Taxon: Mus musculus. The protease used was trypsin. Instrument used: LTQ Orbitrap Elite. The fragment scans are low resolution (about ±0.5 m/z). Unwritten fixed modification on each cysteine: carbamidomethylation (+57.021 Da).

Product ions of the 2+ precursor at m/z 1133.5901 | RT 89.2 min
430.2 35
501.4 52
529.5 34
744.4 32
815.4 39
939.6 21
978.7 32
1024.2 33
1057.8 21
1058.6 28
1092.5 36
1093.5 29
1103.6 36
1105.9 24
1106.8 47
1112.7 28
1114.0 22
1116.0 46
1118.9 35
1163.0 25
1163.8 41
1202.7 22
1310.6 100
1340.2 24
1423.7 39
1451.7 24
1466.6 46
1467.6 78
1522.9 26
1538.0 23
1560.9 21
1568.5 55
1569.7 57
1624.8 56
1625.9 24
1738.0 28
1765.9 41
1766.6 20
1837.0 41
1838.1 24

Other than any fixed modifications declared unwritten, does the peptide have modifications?
Nope.

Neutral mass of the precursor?
That works out to 2265.166 Da: (m/z − 1.00728) × 2.

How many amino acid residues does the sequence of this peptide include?
It contains 22 residues.

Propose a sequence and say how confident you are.
1. SSLKLLSNLFANYAGADAPADK - near certain

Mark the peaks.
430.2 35 y4+
501.4 52 y5+
529.5 34 b5+
744.4 32 y8+
815.4 39 y9+
939.6 21 b9-NH3+
978.7 32 unknown
1024.2 33 unknown
1057.8 21 unknown
1058.6 28 unknown
1092.5 36 y11+
1093.5 29 y11+ 13C
1103.6 36 b10+
1105.9 24 unknown
1106.8 47 unknown
1112.7 28 unknown
1114.0 22 unknown
1116.0 46 unknown
1118.9 35 unknown
1163.0 25 unknown
1163.8 41 unknown
1202.7 22 unknown
1310.6 100 y13+
1340.2 24 unknown
1423.7 39 y14+
1451.7 24 b13+
1466.6 46 unknown
1467.6 78 unknown
1522.9 26 b14+
1538.0 23 unknown
1560.9 21 unknown
1568.5 55 unknown
1569.7 57 unknown
1624.8 56 y16+
1625.9 24 y16+ 13C
1738.0 28 y17+
1765.9 41 b17+
1766.6 20 unknown
1837.0 41 b18+
1838.1 24 b18+ 13C

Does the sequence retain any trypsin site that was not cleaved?
Missed cleavages: 1; C-terminal to K4.

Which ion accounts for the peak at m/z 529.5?
At m/z 529.5 the ion is b5+, which denotes the first 5 residues (SSLKL), charge 1+.